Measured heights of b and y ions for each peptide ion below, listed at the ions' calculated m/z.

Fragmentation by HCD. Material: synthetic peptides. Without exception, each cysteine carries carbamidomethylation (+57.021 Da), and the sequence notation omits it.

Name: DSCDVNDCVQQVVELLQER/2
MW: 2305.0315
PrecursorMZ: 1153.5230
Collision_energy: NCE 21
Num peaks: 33
175.1190 178 y1
304.1616 270 y2
363.0969 43 b3
432.2201 999 y3
478.1238 219 b4
545.3042 725 y4
577.1923 338 b5
658.3882 471 y5
691.2352 130 b6
787.4308 810 y6
806.2621 156 b7
865.4305 48 y14^2+
886.4993 621 y7
914.9647 57 y15^2+
966.2928 92 b8
972.4782 46 y16^2+
985.5677 304 y8
1052.4935 55 y17^2+
1065.3612 194 b9
1096.0095 15 y18^2+
1113.6262 282 y9
1193.4198 143 b10
1241.6848 390 y10
1321.4784 132 b11
1340.7533 105 y11
1420.5468 237 b12
1500.7839 122 y12
1519.6151 177 b13
1615.8108 109 y13
1648.6577 83 b14
1729.8538 174 y14
1761.7418 92 b15
1874.8259 75 b16

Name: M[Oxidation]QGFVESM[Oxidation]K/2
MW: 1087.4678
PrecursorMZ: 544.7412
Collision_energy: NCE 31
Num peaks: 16
147.1128 171 y1
276.1013 591 b2
294.1482 167 y2
305.1493 5 y5^2+
333.1227 249 b3
378.6835 6 y6^2+
381.1802 478 y3
471.2235 27 y8^2+
480.1911 119 b4
510.2228 621 y4
579.2595 53 b5
609.2913 444 y5
708.3021 26 b6
756.3597 279 y6
813.3811 999 y7
941.4397 84 y8

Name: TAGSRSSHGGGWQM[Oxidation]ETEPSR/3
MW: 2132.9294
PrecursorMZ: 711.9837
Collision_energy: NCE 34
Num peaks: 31
173.0921 198 b2
175.1190 232 y1
230.1135 36 b3
262.1510 43 y2
359.2037 999 y3
392.6884 173 b8^2+
421.1992 275 b9^2+
433.1896 26 y7^2+
449.7099 329 b10^2+
473.2467 77 b5
478.2206 818 b11^2+
488.2463 239 y4
571.2603 437 b12^2+
589.2940 614 y5
635.2896 664 b13^2+
647.3107 246 b7
708.8073 166 b14^2+
718.3366 671 y6
773.3286 101 b15^2+
784.3696 541 b8
841.3911 112 b9
865.3720 404 y7
888.3737 68 b17^2+
898.4126 118 b10
955.4340 324 b11
981.4296 76 y18^2+
993.4306 207 y8
1141.5133 195 b12
1236.5314 30 y10
1269.5719 105 b13
1350.5743 66 y12